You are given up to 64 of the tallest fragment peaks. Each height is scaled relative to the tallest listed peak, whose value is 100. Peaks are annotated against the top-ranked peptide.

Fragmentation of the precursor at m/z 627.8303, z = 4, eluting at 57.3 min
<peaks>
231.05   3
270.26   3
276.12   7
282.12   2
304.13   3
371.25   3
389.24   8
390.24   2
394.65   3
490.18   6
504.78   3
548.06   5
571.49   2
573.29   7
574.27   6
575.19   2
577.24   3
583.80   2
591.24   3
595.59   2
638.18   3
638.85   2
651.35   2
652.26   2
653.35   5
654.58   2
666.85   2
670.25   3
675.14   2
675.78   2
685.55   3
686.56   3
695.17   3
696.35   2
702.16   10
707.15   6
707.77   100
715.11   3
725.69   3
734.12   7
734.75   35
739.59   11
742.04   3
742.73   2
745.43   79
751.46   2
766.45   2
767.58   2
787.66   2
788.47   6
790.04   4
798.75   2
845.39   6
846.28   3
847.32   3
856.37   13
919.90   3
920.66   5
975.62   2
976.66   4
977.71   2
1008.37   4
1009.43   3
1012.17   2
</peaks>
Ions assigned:
276.12 b2
304.13 y2
371.25 b3-H2O
389.24 b3
390.24 b3 isotope
490.18 y4
577.24 y5
653.35 b6-NH3
707.77 y19³⁺
734.75 y13²⁺
745.43 y20³⁺
845.39 y8
846.28 y8 isotope
856.37 y15²⁺
919.90 y16²⁺
1008.37 y9
1012.17 y18²⁺
Peptide candidates: {"FKLPAIKNEPPKHYGPNSADRE": "99%"}
Formula: C113H174N32O33
Precursor mass error: -0.0 ppm
Intensity explained: 64%
Residues whose order the peaks leave open: F1-K2, A5-I6, N8-E9, P10-H13, G15-N17, A19-D20, R21-E22

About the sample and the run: The biological source of the sample is Schizosaccharomyces pombe OY26. Experimental condition: strain: oy26; material: whole cell lysate; extract: in-gel digest with GluC. Proteins were proteolysed with Glu-C. Note that the data were acquired on LTQ Orbitrap Elite with CID fragmentation. The fragment scans are low resolution (about ±0.5 m/z).